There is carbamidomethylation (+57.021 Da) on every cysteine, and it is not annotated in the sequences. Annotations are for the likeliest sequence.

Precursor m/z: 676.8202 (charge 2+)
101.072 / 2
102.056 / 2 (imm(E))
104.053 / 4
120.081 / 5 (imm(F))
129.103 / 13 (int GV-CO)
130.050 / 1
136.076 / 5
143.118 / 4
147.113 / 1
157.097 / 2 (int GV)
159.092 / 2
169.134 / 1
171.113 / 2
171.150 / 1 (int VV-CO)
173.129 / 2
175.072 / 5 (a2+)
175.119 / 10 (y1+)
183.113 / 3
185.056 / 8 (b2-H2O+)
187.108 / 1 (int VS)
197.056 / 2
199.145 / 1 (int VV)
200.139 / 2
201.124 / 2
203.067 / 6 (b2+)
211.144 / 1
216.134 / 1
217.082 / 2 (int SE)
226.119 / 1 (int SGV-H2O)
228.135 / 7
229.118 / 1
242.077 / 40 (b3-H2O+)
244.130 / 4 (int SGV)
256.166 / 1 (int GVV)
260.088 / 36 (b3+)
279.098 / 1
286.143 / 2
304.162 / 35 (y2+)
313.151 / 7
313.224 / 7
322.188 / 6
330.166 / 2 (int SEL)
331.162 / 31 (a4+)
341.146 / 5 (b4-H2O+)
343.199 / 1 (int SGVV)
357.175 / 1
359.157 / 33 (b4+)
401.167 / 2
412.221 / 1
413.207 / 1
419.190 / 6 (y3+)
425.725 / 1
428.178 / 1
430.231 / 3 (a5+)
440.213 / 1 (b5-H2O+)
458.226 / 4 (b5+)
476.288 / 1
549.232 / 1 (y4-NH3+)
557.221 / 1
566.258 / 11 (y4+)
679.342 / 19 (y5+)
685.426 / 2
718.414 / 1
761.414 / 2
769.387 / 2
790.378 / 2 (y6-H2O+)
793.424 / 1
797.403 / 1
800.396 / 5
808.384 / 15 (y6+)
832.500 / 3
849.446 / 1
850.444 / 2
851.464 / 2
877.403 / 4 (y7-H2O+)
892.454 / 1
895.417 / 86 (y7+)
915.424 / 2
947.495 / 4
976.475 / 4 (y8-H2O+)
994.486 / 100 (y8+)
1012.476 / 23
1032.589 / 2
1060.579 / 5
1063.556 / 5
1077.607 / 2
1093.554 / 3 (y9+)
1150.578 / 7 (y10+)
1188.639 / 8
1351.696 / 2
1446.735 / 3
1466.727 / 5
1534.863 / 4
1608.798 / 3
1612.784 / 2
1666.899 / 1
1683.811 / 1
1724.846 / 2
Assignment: DSGVVSELFDER (99%)
Chemical formula: C57H89N15O23
Precursor error: +0.2 ppm
Intensity explained: 75%
Bonds covered: 10 of 11
Stretches of unproven order: D1-S2

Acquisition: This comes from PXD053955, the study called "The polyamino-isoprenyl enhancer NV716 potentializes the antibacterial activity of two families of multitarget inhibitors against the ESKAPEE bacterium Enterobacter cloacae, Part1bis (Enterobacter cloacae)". Taxon: Enterobacter cloacae. Sample details: strain: ATCC 23355; material: cell lysate; extract: streptavidin enrichment of click-labelled proteins. Enzyme: trypsin. Instrument of acquisition: Q Exactive Plus. The software merged each recognised isotope cluster into one peak at charge 1.